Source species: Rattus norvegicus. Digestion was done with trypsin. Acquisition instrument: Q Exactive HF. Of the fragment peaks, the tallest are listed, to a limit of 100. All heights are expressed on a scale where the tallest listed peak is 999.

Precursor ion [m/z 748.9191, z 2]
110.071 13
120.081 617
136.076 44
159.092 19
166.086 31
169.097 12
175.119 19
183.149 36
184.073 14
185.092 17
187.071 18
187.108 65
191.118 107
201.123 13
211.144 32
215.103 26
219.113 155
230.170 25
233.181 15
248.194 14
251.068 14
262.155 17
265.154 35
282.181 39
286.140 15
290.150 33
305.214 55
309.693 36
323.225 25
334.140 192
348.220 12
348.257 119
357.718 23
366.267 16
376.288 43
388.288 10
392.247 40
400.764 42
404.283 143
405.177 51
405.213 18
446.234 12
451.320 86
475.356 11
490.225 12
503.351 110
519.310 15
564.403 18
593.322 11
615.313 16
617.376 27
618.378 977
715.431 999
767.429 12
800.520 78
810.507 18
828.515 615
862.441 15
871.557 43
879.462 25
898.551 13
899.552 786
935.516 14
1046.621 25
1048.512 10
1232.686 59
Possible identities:
  [+304.2071]-VVDPLAFADVF	99%
Modified residues: a TMTpro tag on the N-terminus
Molecular formula: C66[13C]7H110N12[15N]2O19
Precursor mass error: -0.7 ppm
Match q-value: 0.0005
Source protein: Hyaluronan and proteoglycan link protein 4 (Hapln4, A0ABK0LGA2)
Species: Rattus norvegicus
Measured neutral mass: 1495.824 Da
Peptide ends: one end was not made by the enzyme
Residues whose order the peaks leave open: A8-D9
Ions assigned:
* 120.081 = immonium F
* 166.086 = y1
* 183.149 = int. PL-CO
* 187.071 = int. AD
* 187.108 = int. VD-CO
* 191.118 = int. AF-CO
* 211.144 = int. PL
* 215.103 = int. VD
* 219.113 = int. AF
* 265.154 = y2
* 282.181 = int. PLA
* 286.140 = int. ADV
* 290.150 = int. AFA
* 305.214 = tag ion
* 334.140 = int. FAD
* 376.288 = a1
* 404.283 = b1
* 405.177 = int. AFAD
* 475.356 = a2
* 503.351 = b2
* 615.313 = int. PLAFAD
* 618.378 = b3
* 715.431 = b4
* 800.520 = a5
* 810.507 = b5-H2O
* 828.515 = b5
* 871.557 = a6
* 879.462 = y8
* 899.552 = b6
* 1046.621 = b7
* 1232.686 = b9